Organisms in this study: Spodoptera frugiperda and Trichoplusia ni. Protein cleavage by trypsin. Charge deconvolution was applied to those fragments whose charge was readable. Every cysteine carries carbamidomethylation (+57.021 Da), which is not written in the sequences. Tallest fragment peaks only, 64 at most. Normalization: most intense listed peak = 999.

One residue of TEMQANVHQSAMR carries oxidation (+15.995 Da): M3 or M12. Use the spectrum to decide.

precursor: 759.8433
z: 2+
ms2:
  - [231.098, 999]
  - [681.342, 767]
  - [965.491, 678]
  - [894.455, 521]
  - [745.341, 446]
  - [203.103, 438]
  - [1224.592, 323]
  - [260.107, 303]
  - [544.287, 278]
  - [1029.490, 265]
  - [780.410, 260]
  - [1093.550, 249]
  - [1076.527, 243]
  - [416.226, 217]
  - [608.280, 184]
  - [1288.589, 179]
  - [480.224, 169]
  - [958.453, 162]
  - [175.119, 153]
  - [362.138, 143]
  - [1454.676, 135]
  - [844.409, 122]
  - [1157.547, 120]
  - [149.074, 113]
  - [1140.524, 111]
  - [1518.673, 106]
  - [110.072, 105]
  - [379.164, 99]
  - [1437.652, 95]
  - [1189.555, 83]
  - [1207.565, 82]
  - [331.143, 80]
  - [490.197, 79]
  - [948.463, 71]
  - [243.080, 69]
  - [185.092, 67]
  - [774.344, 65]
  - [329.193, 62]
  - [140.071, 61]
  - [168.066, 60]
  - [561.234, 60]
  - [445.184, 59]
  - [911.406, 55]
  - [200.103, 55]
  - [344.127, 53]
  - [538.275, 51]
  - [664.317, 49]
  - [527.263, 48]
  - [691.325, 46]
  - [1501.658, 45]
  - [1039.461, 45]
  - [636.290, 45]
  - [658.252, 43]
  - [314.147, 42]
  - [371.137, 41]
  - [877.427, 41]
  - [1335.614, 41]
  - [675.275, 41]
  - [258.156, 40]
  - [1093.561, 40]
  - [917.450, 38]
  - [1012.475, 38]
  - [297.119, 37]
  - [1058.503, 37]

So it is M12: TEMQANVHQSAM[+15.9949]R. A fit to y5 at 608.280, y6 at 745.341 and y9 at 1029.490 is obtained with M12 and not with M3.

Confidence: high, 99%
Marked peaks: 110.07 Imm-H; 175.12 y1; 200.10 int QA; 203.10 a2; 231.10 b2; 258.16 y2-CH4SO; 260.11 int MQ; 314.15 int QAN; 329.19 y3-CH4SO; 331.14 int MQA; 344.13 b3-H2O; 362.14 b3; 416.23 y4-CH4SO; 445.18 int MQAN; 480.22 y4; 490.20 b4; 544.29 y5-CH4SO; 561.23 b5; 608.28 y5; 636.29 y11-NH3²⁺; 658.25 b6-NH3; 675.28 b6; 681.34 y6-CH4SO; 745.34 y6; 774.34 b7; 780.41 y7-CH4SO; 844.41 y7; 894.46 y8-CH4SO; 911.41 b8; 958.45 y8; 965.49 y9-CH4SO; 1029.49 y9; 1039.46 b9; 1093.55 y10-CH4SO; 1140.52 y10-NH3; 1157.55 y10; 1224.59 y11-CH4SO; 1288.59 y11; 1518.67 precursor